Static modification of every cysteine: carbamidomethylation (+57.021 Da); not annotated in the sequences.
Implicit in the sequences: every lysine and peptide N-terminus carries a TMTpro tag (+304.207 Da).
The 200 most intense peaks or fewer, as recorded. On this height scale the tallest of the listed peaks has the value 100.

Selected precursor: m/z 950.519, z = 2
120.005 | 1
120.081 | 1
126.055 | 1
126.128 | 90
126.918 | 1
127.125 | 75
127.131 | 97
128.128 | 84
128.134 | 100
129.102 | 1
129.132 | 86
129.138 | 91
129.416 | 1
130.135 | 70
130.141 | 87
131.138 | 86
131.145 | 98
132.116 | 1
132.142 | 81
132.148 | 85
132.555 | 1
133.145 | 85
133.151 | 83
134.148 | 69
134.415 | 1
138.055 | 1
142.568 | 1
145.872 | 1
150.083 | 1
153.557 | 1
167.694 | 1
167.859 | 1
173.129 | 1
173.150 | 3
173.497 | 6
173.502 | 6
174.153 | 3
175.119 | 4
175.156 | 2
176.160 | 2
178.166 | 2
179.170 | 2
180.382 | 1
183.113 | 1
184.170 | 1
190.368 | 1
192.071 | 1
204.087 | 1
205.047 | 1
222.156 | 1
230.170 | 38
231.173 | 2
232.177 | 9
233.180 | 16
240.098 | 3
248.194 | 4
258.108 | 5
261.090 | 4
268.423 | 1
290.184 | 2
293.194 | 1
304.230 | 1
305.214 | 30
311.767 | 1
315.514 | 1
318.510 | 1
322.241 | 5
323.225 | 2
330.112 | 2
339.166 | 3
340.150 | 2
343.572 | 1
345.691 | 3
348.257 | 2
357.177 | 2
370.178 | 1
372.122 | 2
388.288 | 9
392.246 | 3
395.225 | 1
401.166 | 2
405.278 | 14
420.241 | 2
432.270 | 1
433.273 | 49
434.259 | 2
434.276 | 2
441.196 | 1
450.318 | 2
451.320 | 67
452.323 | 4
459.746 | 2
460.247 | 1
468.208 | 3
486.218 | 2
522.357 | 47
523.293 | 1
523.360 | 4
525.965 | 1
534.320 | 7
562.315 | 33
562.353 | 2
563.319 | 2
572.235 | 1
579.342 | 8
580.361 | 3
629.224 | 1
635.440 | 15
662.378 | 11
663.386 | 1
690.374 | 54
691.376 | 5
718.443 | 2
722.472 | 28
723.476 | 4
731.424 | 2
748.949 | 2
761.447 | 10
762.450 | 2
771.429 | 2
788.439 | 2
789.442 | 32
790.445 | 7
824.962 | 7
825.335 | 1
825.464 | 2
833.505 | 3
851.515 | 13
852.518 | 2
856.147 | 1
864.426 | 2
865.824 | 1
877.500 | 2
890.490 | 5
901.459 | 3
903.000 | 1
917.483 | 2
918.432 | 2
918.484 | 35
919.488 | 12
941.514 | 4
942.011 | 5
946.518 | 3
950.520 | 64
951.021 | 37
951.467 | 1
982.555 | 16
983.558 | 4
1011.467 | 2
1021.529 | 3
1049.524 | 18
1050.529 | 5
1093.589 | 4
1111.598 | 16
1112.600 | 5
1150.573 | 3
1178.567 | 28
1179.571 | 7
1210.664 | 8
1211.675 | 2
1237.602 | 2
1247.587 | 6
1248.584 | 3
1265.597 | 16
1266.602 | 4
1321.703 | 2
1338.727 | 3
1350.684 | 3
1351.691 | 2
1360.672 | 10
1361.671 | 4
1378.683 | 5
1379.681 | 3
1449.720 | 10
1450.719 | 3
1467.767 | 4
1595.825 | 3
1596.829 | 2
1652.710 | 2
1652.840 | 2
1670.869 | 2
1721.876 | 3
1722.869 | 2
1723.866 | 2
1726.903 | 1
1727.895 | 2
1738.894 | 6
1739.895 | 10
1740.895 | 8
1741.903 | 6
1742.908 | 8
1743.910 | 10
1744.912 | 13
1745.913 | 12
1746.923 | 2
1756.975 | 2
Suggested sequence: QEQVEMESLAK (confidence 99%)
Mods: only the fixed ones; Monoisotopic mass: 1899.0269 Da; Explained intensity: 87%; Stretches of unproven order: none
Fragment ions: 126.128 [reporter ion]; 127.125 [reporter ion]; 127.131 [reporter ion]; 128.128 [reporter ion]; 128.134 [reporter ion]; 129.132 [reporter ion]; 129.138 [reporter ion]; 130.135 [reporter ion]; 130.141 [reporter ion]; 131.138 [reporter ion]; 131.145 [reporter ion]; 132.142 [reporter ion]; 132.148 [reporter ion]; 133.145 [reporter ion]; 133.151 [reporter ion]; 134.148 [reporter ion]; 240.098 [int EQ-H2O]; 258.108 [int EQ]; 261.090 [int EM]; 305.214 [whole tag]; 339.166 [int EQV-H2O]; 357.177 [int EQV]; 405.278 [a1]; 433.273 [b1]; 434.276 [b1 isotope]; 451.320 [y1]; 452.323 [y1 isotope]; 486.218 [int EQVE]; 522.357 [y2]; 523.360 [y2 isotope]; 534.320 [a2]; 562.315 [b2]; 563.319 [b2 isotope]; 635.440 [y3]; 662.378 [a3]; 663.386 [a3 isotope]; 690.374 [b3]; 691.376 [b3 isotope]; 722.472 [y4]; 723.476 [y4 isotope]; 761.447 [a4]; 762.450 [a4 isotope]; 771.429 [b4-H2O]; 789.442 [b4]; 790.445 [b4 isotope]; 833.505 [y5-H2O]; 851.515 [y5]; 852.518 [y5 isotope]; 890.490 [a5]; 901.459 [b5-NH3]; 918.484 [b5]; 919.488 [b5 isotope]; 941.514 [precursor-H2O++]; 942.011 [precursor-H2O++ isotope]; 950.520 [precursor++]; 951.021 [precursor++ isotope]; 982.555 [y6]; 983.558 [y6 isotope]; 1021.529 [a6]; 1049.524 [b6]; 1050.529 [b6 isotope]; 1093.589 [y7-H2O]; 1111.598 [y7]; 1112.600 [y7 isotope]; 1150.573 [a7]; 1178.567 [b7]; 1179.571 [b7 isotope]; 1210.664 [y8]; 1211.675 [y8 isotope]; 1237.602 [a8]; 1247.587 [b8-H2O]; 1248.584 [b8-H2O isotope]; 1265.597 [b8]; 1266.602 [b8 isotope]; 1321.703 [y9-NH3]; 1338.727 [y9]; 1350.684 [a9]; 1351.691 [a9 isotope]; 1360.672 [b9-H2O]; 1361.671 [b9-H2O isotope]; 1378.683 [b9]; 1379.681 [b9 isotope]; 1449.720 [b10]; 1450.719 [b10 isotope]; 1467.767 [y10]

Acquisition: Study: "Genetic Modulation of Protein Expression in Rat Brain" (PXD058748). The analysed material came from Rattus norvegicus. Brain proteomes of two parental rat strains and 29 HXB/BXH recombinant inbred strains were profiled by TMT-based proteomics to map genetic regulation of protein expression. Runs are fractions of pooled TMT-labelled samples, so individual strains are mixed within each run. Experimental condition: material: whole brain. The protease here was trypsin. Precursors were fragmented using HCD; instrument: Orbitrap Fusion.